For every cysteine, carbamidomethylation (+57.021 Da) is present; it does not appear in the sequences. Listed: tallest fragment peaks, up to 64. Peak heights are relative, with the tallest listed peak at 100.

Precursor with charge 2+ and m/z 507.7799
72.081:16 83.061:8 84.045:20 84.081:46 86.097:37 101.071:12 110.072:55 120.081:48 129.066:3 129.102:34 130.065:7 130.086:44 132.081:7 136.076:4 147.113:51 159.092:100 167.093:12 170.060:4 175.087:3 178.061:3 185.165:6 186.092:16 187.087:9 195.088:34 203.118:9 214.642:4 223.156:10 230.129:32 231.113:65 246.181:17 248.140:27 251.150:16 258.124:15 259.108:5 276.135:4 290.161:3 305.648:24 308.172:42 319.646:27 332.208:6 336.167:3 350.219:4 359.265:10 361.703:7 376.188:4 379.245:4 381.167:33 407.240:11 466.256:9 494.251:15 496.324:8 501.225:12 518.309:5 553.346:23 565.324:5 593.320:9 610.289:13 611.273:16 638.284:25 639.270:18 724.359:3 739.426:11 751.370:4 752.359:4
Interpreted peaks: 159.092 -> immonium W, 110.072 -> immonium H, 147.113 -> y_1+, 120.081 -> immonium F, 84.081 -> immonium K-NH3, 130.086 -> y_1-NH3+, 308.172 -> int. GHL, 86.097 -> immonium L/I, 129.102 -> y_1-H2O+, 195.088 -> int. GH, 381.167 -> int. WGH, 248.140 -> a_2+, 319.646 -> b_5-H2O++, 638.284 -> b_5-H2O+, 553.346 -> y_5+, 84.045 -> immonium Q-NH3, 639.270 -> b_5-NH3+, 246.181 -> y_2+, 251.150 -> int. HL, 72.081 -> immonium V, 494.251 -> int. WGHL, 258.124 -> b_2-H2O+, 501.225 -> b_4-H2O+, 101.071 -> a_1+, 167.093 -> int. GH-CO, 407.240 -> int. GHLV, 739.426 -> y_6+, 359.265 -> y_3+, 223.156 -> int. HL-CO, 496.324 -> y_4+, 361.703 -> y_6-NH3++, 259.108 -> b_2-NH3+, 752.359 -> b_6-NH3+, 350.219 -> int. HLV, 376.188 -> b_6-H2O++, 751.370 -> b_6-H2O+, 276.135 -> b_2+
Putative IDs: {"QFWGHLVK": "firm, 99%"}
Chemical formula: C50H71N13O10 | Calculated mass: 1013.5447 Da | Error: +0.6 ppm | Intensity explained: 75% | From protein: Probable malate:quinone oxidoreductase 2 (mqo2, P65424) | Taxon: Staphylococcus aureus | Neutral mass: 1013.545 Da | Residues the ladder does not order: Q1-F2

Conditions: The sample material stems from Staphylococcus aureus. Proteolysis was carried out with trypsin. MS instrument: Q Exactive HF.